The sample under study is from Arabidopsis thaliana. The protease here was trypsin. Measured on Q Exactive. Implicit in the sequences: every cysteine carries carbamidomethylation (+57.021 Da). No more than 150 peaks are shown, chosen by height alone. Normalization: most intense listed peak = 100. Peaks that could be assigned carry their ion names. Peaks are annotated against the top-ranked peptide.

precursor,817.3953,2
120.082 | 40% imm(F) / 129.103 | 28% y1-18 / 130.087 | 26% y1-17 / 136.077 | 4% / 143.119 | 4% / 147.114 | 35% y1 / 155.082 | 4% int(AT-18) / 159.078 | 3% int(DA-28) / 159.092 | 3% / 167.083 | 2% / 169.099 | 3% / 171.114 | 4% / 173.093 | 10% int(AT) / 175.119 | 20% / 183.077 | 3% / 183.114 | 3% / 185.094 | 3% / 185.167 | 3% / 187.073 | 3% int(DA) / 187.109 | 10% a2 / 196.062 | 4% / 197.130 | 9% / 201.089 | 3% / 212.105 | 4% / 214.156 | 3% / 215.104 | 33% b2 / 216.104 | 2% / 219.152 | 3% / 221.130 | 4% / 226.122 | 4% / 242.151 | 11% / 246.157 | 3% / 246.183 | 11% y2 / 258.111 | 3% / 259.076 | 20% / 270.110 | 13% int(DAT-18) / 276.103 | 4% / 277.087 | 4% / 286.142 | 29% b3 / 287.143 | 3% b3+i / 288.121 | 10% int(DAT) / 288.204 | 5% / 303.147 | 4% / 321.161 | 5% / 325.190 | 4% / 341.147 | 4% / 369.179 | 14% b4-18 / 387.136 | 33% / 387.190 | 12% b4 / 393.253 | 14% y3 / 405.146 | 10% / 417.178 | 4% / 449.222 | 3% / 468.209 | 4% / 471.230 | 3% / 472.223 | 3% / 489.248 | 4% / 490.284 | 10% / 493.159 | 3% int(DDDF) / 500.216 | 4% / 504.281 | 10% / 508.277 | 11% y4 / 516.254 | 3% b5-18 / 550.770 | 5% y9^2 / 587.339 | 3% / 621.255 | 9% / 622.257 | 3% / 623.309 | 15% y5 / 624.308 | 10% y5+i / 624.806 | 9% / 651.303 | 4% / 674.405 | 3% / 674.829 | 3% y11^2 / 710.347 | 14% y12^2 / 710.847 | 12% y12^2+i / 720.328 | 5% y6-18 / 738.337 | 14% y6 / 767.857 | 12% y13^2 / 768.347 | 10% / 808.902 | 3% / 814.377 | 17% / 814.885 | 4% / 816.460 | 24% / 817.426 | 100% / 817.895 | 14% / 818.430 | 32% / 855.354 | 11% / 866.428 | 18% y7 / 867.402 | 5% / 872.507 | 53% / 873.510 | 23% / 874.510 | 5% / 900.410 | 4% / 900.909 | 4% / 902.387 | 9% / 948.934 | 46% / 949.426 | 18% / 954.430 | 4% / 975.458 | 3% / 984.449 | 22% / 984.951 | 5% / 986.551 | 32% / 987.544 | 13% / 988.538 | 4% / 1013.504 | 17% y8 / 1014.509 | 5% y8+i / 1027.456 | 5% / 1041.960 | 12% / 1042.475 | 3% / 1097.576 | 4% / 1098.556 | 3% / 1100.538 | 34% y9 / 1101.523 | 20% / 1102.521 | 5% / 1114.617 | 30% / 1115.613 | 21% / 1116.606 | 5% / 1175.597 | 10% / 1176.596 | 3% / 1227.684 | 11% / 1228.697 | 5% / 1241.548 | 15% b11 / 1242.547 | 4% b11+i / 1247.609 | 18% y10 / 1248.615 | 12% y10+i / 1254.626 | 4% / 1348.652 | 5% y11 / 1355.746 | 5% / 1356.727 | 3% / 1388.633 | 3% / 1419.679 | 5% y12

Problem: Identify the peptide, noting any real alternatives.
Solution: {"VDATFSFKDDDFVK": "99%"}